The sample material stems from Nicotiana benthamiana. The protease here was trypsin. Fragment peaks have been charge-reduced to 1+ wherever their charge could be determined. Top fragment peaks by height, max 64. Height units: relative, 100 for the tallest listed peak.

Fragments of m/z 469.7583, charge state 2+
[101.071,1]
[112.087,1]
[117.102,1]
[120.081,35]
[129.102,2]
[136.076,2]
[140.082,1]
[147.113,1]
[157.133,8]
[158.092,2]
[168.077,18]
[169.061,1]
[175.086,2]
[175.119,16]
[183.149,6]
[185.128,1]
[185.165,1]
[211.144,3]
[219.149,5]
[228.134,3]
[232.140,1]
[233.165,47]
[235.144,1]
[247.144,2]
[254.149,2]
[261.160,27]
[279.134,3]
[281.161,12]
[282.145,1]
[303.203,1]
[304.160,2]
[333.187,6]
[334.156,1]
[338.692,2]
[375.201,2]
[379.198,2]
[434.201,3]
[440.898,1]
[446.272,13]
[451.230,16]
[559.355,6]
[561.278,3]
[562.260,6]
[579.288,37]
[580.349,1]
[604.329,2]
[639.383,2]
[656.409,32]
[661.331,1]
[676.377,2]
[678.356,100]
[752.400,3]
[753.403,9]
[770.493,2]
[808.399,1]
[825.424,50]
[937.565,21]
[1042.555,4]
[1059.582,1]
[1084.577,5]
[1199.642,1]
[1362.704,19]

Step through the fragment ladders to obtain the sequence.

With m/z 469.7583 and charge 2+, the precursor has a neutral mass of 937.502 Da.

y ladder from the C-terminus, baseline water + proton = 19.018:
y1 175.119: +156.101 = R
y2 304.160: +129.041 = E
y3 451.230: +147.070 = F
y4 579.288: +128.058 = Q
y5 678.356: +99.068 = V
y6 825.424: +147.068 = F
Subtracting the last y ion from MH+: 113.09 = L/I

The peptide IFVQFER is the match, with a theoretical mass of 937.502 Da. The masses do not tell L from I, so that choice is not read from the ladders.

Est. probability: 99%
Peak identities:
| m/z | ion |
|---|---|
| 175.119 | y1 |
| 304.160 | y2 |
| 451.230 | y3 |
| 579.288 | y4 |
| 678.356 | y5 |
| 825.424 | y6 |
| 261.160 | b2 |
| 158.092 | y1-NH3 |
| 434.201 | y3-NH3 |
| 561.278 | y4-H2O |
| 562.260 | y4-NH3 |
| 661.331 | y5-NH3 |
| 808.399 | y6-NH3 |
| 233.165 | a2 |
| 219.149 | int FV-CO |
| 228.134 | int VQ |
| 247.144 | int FV |
| 375.201 | int FVQ |
| 101.071 | immonium Q |
| 112.087 | immonium R-NH3 |
| 120.081 | immonium F |